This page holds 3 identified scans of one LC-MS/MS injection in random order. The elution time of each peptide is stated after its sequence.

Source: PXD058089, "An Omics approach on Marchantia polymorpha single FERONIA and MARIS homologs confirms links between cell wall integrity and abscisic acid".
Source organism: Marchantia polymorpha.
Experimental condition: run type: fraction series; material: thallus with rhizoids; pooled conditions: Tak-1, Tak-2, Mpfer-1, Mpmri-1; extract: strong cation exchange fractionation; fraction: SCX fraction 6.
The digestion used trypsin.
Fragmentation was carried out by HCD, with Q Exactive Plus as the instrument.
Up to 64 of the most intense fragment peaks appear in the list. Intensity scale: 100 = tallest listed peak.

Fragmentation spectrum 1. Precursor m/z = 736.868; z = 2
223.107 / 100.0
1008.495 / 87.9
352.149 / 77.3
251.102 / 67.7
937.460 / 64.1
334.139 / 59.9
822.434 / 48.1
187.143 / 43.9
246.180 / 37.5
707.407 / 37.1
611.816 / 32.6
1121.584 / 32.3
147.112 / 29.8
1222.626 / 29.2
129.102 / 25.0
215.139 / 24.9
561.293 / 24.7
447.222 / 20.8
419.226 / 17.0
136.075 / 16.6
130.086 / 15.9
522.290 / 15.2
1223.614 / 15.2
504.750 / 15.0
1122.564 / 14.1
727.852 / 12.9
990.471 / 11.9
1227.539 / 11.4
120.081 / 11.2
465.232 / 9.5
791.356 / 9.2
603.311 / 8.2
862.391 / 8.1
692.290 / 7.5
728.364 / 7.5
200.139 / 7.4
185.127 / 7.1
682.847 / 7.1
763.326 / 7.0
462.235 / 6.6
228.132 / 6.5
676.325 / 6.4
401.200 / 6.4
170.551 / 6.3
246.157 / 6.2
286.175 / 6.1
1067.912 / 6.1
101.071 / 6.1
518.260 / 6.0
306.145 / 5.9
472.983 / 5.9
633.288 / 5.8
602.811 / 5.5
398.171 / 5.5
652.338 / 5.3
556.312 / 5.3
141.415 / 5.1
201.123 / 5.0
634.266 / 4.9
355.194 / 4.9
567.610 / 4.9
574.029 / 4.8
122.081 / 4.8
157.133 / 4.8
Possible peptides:
* SYTLADN(+0.98)GKFEVK (0.99)
Annotation:
m/z 120.081: immonium F
m/z 129.102: y1-H2O
m/z 130.086: y1-NH3
m/z 136.075: immonium Y
m/z 147.112: y1
m/z 157.133: int(LA-CO)
m/z 185.127: int(LA)
m/z 187.143: int(TL-CO)
m/z 215.139: int(TL)
m/z 223.107: a2
m/z 246.180: y2
m/z 251.102: b2
m/z 286.175: int(TLA)
m/z 334.139: b3-H2O
m/z 352.149: b3
m/z 401.200: int(TLAD)
m/z 447.222: b4-H2O
m/z 462.235: int(GKFE)
m/z 465.232: b4
m/z 504.750: y9 2+
m/z 518.260: b5-H2O
m/z 522.290: y4
m/z 561.293: y10 2+
m/z 602.811: y11-H2O 2+
m/z 603.311: y11-H2O 2+ isotope
m/z 611.816: y11 2+
m/z 633.288: b6-H2O
m/z 707.407: y6
m/z 727.852: parent-H2O 2+
m/z 822.434: y7
m/z 937.460: y8
m/z 1008.495: y9
m/z 1121.584: y10
m/z 1222.626: y11
m/z 1227.539: b11
tR = 61.5 min

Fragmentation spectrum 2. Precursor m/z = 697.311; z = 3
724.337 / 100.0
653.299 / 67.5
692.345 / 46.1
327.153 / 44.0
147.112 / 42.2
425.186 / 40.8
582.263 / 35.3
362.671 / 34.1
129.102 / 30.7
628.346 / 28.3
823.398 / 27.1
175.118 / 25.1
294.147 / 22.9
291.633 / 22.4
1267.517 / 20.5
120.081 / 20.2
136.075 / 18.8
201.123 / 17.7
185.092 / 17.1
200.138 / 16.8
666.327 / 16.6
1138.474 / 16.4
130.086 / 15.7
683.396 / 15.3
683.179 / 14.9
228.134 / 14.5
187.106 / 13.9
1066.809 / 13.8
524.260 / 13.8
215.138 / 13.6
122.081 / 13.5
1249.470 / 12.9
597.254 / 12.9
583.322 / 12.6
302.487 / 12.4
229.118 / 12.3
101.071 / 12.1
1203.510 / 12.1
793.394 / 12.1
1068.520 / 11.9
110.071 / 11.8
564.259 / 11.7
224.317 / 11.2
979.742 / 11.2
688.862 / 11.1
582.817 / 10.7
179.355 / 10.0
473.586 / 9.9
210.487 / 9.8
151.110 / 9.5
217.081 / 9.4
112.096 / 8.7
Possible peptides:
* HSGASAAAAVEDDDTPAVMM(+15.99)K (0.95)
Annotation:
m/z 110.071: immonium H
m/z 129.102: y1-H2O
m/z 130.086: y1-NH3
m/z 147.112: y1
m/z 201.123: int(VE-CO)
m/z 217.081: int(DT)
m/z 229.118: int(VE)
m/z 291.633: b7 2+
m/z 294.147: y2
m/z 327.153: b8 2+
m/z 362.671: b9 2+
m/z 425.186: y3
m/z 524.260: y4
m/z 582.263: b7
m/z 628.346: y6-CH4SO
m/z 653.299: b8
m/z 692.345: y6
m/z 724.337: b9
m/z 793.394: y7
m/z 823.398: b10
m/z 1138.474: y10
m/z 1203.510: y11-CH4SO
m/z 1267.517: y11
tR = 51.2 min

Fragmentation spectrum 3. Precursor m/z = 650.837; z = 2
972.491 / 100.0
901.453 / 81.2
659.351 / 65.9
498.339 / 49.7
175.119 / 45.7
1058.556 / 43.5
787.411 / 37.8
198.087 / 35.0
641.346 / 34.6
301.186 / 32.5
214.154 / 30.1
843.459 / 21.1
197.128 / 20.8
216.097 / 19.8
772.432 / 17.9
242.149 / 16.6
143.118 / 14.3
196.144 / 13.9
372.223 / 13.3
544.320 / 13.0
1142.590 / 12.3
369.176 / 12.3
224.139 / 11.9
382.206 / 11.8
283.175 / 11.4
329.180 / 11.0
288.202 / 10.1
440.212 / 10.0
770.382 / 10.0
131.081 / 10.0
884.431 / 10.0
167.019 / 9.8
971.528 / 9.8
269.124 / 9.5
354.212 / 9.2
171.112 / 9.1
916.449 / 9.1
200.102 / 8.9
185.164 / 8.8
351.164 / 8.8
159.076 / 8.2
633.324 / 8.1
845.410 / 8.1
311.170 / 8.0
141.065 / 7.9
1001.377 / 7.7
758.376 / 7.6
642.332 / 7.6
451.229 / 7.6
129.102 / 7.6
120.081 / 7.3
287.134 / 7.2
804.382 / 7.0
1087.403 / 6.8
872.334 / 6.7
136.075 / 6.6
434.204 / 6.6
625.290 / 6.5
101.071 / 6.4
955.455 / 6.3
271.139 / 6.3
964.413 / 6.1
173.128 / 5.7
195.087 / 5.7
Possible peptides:
* GTGLANQ(+0.98)C(+57.02)PIIR (0.85)
* another sequence or form (0.15)
Annotation:
m/z 131.081: a2
m/z 141.065: b2-H2O
m/z 143.118: int(GL-CO)
m/z 159.076: b2
m/z 171.112: int(GL)
m/z 175.119: y1
m/z 198.087: b3-H2O
m/z 216.097: b3
m/z 242.149: int(GLA)
m/z 288.202: y2
m/z 301.186: a4
m/z 311.170: b4-H2O
m/z 329.180: b4
m/z 382.206: b5-H2O
m/z 451.229: y7 2+
m/z 498.339: y4
m/z 625.290: b7-H2O
m/z 641.346: y5-NH3
m/z 770.382: y6-NH3
m/z 787.411: y6
m/z 884.431: y7-NH3
m/z 901.453: y7
m/z 955.455: y8-NH3
m/z 972.491: y8
m/z 1142.590: y10
tR = 60.4 min